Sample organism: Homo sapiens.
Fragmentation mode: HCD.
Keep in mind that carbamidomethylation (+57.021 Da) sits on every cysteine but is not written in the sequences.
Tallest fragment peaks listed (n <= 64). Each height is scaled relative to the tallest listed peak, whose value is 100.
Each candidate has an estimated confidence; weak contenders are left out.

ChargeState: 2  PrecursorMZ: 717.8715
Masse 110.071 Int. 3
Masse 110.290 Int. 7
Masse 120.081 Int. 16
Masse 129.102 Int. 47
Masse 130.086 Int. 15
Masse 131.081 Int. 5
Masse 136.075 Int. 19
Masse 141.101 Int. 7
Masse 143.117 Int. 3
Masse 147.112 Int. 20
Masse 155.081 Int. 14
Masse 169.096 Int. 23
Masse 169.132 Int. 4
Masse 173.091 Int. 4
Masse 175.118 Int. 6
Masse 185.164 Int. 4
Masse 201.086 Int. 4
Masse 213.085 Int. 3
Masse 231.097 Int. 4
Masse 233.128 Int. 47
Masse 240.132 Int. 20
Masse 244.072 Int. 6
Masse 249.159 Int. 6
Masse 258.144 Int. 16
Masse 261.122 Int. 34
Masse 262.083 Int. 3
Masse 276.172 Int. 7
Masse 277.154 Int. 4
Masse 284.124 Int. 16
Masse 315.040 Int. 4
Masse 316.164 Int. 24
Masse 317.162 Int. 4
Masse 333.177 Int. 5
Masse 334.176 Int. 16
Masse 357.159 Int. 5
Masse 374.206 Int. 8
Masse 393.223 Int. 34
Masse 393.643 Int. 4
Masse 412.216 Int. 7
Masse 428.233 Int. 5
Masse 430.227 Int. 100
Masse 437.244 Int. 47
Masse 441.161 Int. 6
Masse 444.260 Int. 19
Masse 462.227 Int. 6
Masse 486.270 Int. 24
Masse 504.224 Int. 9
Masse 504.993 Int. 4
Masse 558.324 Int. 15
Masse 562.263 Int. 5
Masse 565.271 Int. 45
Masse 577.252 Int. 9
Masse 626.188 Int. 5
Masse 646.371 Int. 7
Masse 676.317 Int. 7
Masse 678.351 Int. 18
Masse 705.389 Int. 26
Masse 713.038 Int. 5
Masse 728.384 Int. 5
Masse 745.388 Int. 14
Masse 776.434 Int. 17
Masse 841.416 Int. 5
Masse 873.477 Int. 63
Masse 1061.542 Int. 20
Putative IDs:
  PYLGMPAFKPGEK: near certain
Modified residues: none | Formula: C68H103N15O17S | Precursor error: -6.5 ppm | Share of listed intensity explained: 70% | Bonds covered: 9 of 12 | Organism: Homo sapiens | Observed mass: 1433.728 Da | Stretches of unproven order: P1-Y2, G4-M5, G11-E12
Matched peaks: 120.081 immonium F; 129.102 y1-H2O; 130.086 y1-NH3; 136.075 immonium Y; 141.101 internal PA-CO; 147.112 y1; 155.081 internal PG; 169.096 internal PA; 233.128 a2; 249.159 internal YL-CO; 258.144 y2-H2O; 261.122 b2; 276.172 internal FK; 277.154 internal YL; 284.124 internal PGE; 316.164 internal PAF; 333.177 y3; 334.176 internal YLG; 357.159 internal GMPA; 374.206 b3; 412.216 y4-H2O; 428.233 y8-H2O++; 430.227 y4; 437.244 y8++; 444.260 internal PAFK; 558.324 y5; 562.263 b5; 705.389 y6; 776.434 y7; 873.477 y8; 1061.542 y10